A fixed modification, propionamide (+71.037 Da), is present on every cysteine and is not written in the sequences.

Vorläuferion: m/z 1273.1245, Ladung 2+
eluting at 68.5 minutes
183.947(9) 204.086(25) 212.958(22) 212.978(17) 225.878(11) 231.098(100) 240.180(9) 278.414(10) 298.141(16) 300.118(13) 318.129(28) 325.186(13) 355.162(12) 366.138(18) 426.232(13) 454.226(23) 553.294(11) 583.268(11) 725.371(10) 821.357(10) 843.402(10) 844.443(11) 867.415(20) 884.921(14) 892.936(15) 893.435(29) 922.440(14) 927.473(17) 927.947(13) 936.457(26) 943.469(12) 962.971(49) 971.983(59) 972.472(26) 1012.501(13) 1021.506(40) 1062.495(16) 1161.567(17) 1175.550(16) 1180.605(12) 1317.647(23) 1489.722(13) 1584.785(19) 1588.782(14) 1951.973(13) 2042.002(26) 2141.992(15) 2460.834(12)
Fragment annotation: 231.098 = y2 | 318.129 = y3 | 325.186 = b4 | 454.226 = b5 | 553.294 = b6 | 867.415 = b9 | 1317.647 = b13 | 1584.785 = b16 | 892.936 = b18(2+) | 936.457 = b19(2+) | 971.983 = b20(2+) | 2042.002 = b21 | 1021.506 = b21(2+) | 300.118 = y3-18 | 927.947 = b19-17(2+) | 962.971 = b20-18(2+) | 1012.501 = b21-18(2+) | 426.232 = a5 | 298.141 = int PAE | 355.162 = int GPAE | 893.435 = b18(2+) iso1
Likeliest peptide: VGPAEVENALAEHPAVAESAVVSSPD
Confidence: near certain
Modifications: none; Molecular formula: C109H173N29O41; Mass error: +0.0 ppm; Explained intensity: 59%; Cleavages seen: 12 of 25; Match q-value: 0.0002; Specificity: one end was not made by the enzyme; Order not shown by the fragments: V1-A4, E7-A9, L10-H13, P14-V16, A17-E18, V22-S23, P25-D26

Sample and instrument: Organism of origin: Bos taurus. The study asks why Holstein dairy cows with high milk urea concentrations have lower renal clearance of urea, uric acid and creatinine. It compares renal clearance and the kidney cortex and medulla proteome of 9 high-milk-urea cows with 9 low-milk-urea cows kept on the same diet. Experimental condition: strain: German Holstein; material: kidney cortex and medulla; medium: total mixed ration, 15% crude protein. Digest: trypsin. The spectra were recorded on Q Exactive HF.